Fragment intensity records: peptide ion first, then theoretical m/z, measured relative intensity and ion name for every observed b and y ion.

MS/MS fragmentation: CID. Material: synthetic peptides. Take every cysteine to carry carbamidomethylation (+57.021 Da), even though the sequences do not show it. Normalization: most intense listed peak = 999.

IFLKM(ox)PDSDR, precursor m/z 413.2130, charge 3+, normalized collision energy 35
175.119=5 y1
189.093=1 y3^2+
261.160=133 b2
290.146=2 y2
295.132=8 y5^2+
325.191=1 b5^2+
368.650=3 y6^2+
373.717=1 b6^2+
374.244=15 b3
377.178=10 y3
431.231=7 b7^2+
432.698=68 y7^2+
489.240=999 y8^2+
492.205=1 y4
502.339=3 b4
532.260=2 b9^2+
562.774=298 y9^2+
589.258=10 y5
649.374=3 b5
736.293=8 y6

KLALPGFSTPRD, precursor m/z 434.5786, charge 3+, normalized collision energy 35
134.045=16 y1
157.115=7 b3^2+
194.103=58 y3^2+
242.186=13 b2
244.627=94 y4^2+
262.184=33 b5^2+
288.143=209 y5^2+
290.146=6 y2
290.694=40 b6^2+
313.223=33 b3
361.677=119 y6^2+
364.229=404 b7^2+
387.199=999 y3
390.188=38 y7^2+
407.745=266 b8^2+
426.307=486 b4
458.269=426 b9^2+
488.246=336 y4
495.256=29 y9^2+
575.278=724 y5
580.382=420 b6
584.846=110 b11^2+
587.317=64 y11^2+
722.347=15 y6
727.450=252 b7
779.368=23 y7
814.482=39 b8
876.421=1 y8
915.530=19 b9

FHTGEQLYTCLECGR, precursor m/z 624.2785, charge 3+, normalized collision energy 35
175.119=3 y1
193.595=18 b3^2+
222.106=11 b4^2+
232.140=132 y2
261.110=63 y4^2+
285.135=118 b2
317.652=32 y5^2+
386.182=74 b3
392.171=499 y3
407.198=110 b7^2+
443.204=57 b4
448.192=411 y7^2+
488.730=607 b8^2+
521.214=999 y4
529.723=359 y8^2+
539.254=559 b9^2+
572.246=110 b5
586.265=176 y9^2+
619.269=2 b10^2+
634.298=380 y5
650.295=40 y10^2+
675.811=565 b11^2+
700.305=131 b6
714.816=5 y11^2+
740.332=528 b12^2+
743.327=49 y12^2+
794.328=619 y6
813.389=396 b7
820.348=322 b13^2+
848.858=274 b14^2+
862.380=24 y14^2+
895.376=772 y7
976.452=378 b8
1058.439=120 y8
1077.500=59 b9
1171.523=9 y9
1237.531=36 b10
1350.615=12 b11

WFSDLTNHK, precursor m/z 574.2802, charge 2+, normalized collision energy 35
284.172=18 y2
334.155=168 b2
364.190=5 y6^2+
398.215=77 y3
407.706=44 y7^2+
421.187=41 b3
481.241=78 y8^2+
499.262=96 y4
501.227=17 b8^2+
536.214=53 b4
612.346=114 y5
649.298=30 b5
727.373=96 y6
750.346=13 b6
814.405=999 y7
864.389=10 b7
961.474=102 y8
1001.448=40 b8

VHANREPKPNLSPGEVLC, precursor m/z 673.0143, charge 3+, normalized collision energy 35
237.135=13 b2
292.133=67 y2
308.172=6 b3
354.183=4 b6^2+
391.201=9 y3
422.215=2 b4
466.757=10 b8^2+
515.283=4 b9^2+
520.244=6 y4
572.305=6 b10^2+
578.316=6 b5
607.316=35 y11^2+
628.847=48 b11^2+
707.358=19 b6
720.889=3 b13^2+
749.400=12 b14^2+
761.350=14 y7
798.414=1 y14^2+
804.411=12 b7
813.921=127 b15^2+
855.436=20 y15^2+
863.455=757 b16^2+
874.434=2 y8
890.954=96 y16^2+
919.997=999 b17^2+
932.506=2 b8
959.484=5 y17^2+
988.477=2 y9
1029.559=4 b9
1085.530=4 y10
1143.602=2 b10
1256.686=1 b11
1343.718=1 b12

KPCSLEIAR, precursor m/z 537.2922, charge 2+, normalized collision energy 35
175.119=42 y1
226.155=69 b2
237.112=2 b4^2+
246.156=20 y2
301.187=1 y5^2+
358.176=3 b6^2+
359.240=138 y3
386.186=18 b3
414.718=10 b7^2+
424.718=34 y7^2+
450.236=7 b8^2+
473.245=999 y8^2+
488.283=87 y4
586.302=15 b5
601.367=80 y5
688.399=337 y6
715.344=89 b6
828.428=51 b7
848.429=374 y7
899.466=64 b8
945.482=599 y8

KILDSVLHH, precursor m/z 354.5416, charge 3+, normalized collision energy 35
121.597=1 b2^2+
147.071=1 y2^2+
235.652=5 b4^2+
242.186=1 b2
279.168=141 b5^2+
296.664=197 y5^2+
328.703=5 b6^2+
355.270=27 b3
385.245=4 b7^2+
406.220=999 y3
453.774=165 b8^2+
467.261=266 y8^2+
470.297=194 b4
505.288=84 y4
557.329=481 b5
592.320=49 y5
656.398=136 b6
707.347=69 y6
769.482=13 b7
820.431=4 y7

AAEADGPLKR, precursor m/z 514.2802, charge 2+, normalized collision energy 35
175.119=67 y1
272.124=108 b3
285.690=90 y5^2+
303.214=33 y2
343.161=54 b4
343.203=54 y6^2+
378.722=225 y7^2+
416.298=17 y3
427.224=45 b9^2+
443.243=223 y8^2+
458.188=300 b5
478.762=180 y9^2+
570.372=999 y5
612.262=29 b7
685.399=303 y6
725.346=26 b8
756.436=200 y7
853.441=44 b9
885.479=70 y8

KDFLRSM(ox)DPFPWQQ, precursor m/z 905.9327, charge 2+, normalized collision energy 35
275.135=14 y2
391.198=11 b3
461.214=15 y3
504.282=25 b4
505.242=4 b8^2+
558.267=356 y4
627.303=11 b10^2+
654.296=12 y10^2+
660.383=84 b5
705.336=32 y5
710.838=47 y11^2+
747.415=40 b6
768.869=136 b12^2+
784.372=72 y12^2+
802.388=748 y6
832.898=748 b13^2+
894.450=53 b7
917.415=20 y7
1009.477=999 b8
1064.451=20 y8
1106.530=29 b9
1151.483=44 y9
1253.598=505 b10
1307.584=40 y10
1350.651=28 b11
1420.668=18 y11
1536.730=61 b12
1567.736=52 y12
1664.789=92 b13
1682.763=24 y13

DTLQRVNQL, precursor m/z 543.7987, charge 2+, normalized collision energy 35
217.082=24 b2
260.160=86 y2
315.190=7 y5^2+
330.166=29 b3
357.201=55 b6^2+
374.203=250 y3
379.219=3 y6^2+
414.222=37 b7^2+
435.761=193 y7^2+
458.225=56 b4
473.272=87 y4
478.251=999 b8^2+
486.285=31 y8^2+
614.326=141 b5
629.373=135 y5
713.394=426 b6
757.432=143 y6
827.437=230 b7
870.516=46 y7
955.496=42 b8

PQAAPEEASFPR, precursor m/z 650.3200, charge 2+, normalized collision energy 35
226.119=186 b2
272.172=35 y2
297.156=214 b3
368.193=284 b4
419.240=28 y3
465.246=7 b5
466.727=30 y8^2+
502.246=9 y9^2+
506.272=36 y4
537.764=1 y10^2+
577.309=69 y5
594.288=18 b6
601.794=25 y11^2+
706.352=53 y6
723.331=26 b7
794.368=15 b8
835.394=20 y7
881.400=14 b9
932.447=999 y8
1003.484=244 y9
1028.468=24 b10
1074.521=513 y10
1125.521=2 b11
1202.580=14 y11

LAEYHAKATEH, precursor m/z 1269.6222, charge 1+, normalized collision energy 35
457.204=10 y4
477.234=4 b4
585.299=60 y5
614.293=105 b5
656.336=86 y6
685.330=307 b6
793.395=73 y7
813.425=223 b7
884.462=220 b8
956.458=170 y8
985.510=215 b9
1085.501=49 y9
1114.553=999 b10
1156.538=13 y10